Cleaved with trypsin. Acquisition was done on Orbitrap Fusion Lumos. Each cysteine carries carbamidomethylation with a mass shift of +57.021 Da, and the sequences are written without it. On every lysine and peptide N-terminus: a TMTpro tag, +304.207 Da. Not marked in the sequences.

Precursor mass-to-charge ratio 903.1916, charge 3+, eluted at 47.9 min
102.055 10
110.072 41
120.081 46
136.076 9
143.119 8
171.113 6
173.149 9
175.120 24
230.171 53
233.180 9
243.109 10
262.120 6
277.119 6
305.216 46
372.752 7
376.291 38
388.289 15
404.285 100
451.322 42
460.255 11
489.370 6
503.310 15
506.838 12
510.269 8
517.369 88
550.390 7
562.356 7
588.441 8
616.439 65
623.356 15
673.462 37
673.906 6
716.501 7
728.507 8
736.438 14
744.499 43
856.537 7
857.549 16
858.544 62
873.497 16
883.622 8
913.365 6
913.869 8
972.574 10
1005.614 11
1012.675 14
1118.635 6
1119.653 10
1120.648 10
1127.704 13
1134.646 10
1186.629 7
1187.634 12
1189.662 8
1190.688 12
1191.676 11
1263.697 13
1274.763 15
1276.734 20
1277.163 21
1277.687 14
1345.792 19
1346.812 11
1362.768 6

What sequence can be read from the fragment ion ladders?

A precursor at m/z 903.1916 with charge 3+ means a neutral mass of 2706.553 Da.

y ions, from the C-terminus, starting at water plus a proton (19.018):
y1 451.322: +432.304 = K(+304.21)
y2 883.622: +432.300 = K(+304.21)
y3 1012.675: +129.053 = E
y4 1127.704: +115.029 = D
y5 1274.763: +147.059 = F
y6 1345.792: +71.029 = A
Between the last y ion and the whole peptide (MH+): 1361.77 = a gap that this step does not resolve

The b-ion series, read from the N-terminus, with a start of 1.007 (one proton):
b1 404.285: +403.278 = V with the terminal +304.21
b2 517.369: +113.084 = L/I
b3 616.439: +99.070 = V
b4 673.462: +57.023 = G
b5 744.499: +71.037 = A
b6 858.544: +114.045 = N
b7 1005.614: +147.070 = F
b8 1134.646: +129.032 = E
b9 1263.697: +129.051 = E
b10 1362.768: +99.071 = V

Peptide match VLVGANFEEVAFDEKK; calc. mass 2706.541 Da. Telling L from I takes more than these masses.

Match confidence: near certain, 99%
Identified fragments:
immonium E 102.055
immonium F 120.081
int. VA-CO 143.119
int. VA 171.113
int. GAN 243.109
int. NF 262.120
int. FE 277.119
whole tag 305.216
a1 376.291
b1 404.285
y1 451.322
a2 489.370
y3++ 506.838
b2 517.369
int. EK 562.356
a3 588.441
b3 616.439
b4 673.462
a5 716.501
b5 744.499
b6 858.544
y2 883.622
b7 1005.614
y3 1012.675
y4 1127.704
b8 1134.646
b9 1263.697
y5 1274.763
y6 1345.792
b10 1362.768